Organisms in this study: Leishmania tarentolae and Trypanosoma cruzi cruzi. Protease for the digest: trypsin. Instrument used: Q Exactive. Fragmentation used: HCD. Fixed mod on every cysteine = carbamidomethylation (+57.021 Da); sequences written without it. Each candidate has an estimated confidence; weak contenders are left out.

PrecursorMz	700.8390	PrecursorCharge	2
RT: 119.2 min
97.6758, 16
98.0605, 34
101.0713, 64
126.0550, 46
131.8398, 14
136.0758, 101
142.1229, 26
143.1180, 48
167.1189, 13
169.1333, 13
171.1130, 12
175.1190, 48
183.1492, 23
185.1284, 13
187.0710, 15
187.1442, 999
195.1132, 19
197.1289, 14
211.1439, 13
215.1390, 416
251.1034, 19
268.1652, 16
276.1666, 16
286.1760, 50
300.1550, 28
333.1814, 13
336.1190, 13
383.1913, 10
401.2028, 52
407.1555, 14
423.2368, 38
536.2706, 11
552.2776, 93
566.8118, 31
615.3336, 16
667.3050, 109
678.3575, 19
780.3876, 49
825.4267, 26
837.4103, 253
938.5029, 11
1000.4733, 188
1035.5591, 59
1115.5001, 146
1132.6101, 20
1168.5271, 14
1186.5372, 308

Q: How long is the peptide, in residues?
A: The peptide has 12 residues.

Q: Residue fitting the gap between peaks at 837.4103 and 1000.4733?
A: The spacing comes out at 163.0630. That corresponds to tyrosine (Y), residue mass 163.0633.

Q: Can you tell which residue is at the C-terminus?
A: Arginine, written R.

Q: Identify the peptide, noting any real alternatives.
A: TLADYGIDEFTR (firm)

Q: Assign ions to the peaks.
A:
* 187.1442 = a2
* 215.1390 = b2
* 1186.5372 = y10
* 837.4103 = y7
* 1000.4733 = y8
* 1115.5001 = y9
* 667.3050 = y5
* 136.0758 = Imm-Y
* 552.2776 = y4
* 401.2028 = b4
* 286.1760 = b3
* 780.3876 = y6
* 175.1190 = y1
* 423.2368 = y3
* 300.1550 = internal-LAD
* 268.1652 = b3-18
* 276.1666 = y2
* 187.0710 = internal-AD
* 197.1289 = b2-18
* 407.1555 = internal-ADYG
* 1168.5271 = y10-18
* 185.1284 = internal-LA
* 336.1190 = internal-DYG
* 383.1913 = b4-18
Likely also present: AVPPPLFGYPVSR (2+), giving b2 171.1130, y6 678.3575, y7 825.4267, y8 938.5029, y9 1035.5591, y10 1132.6101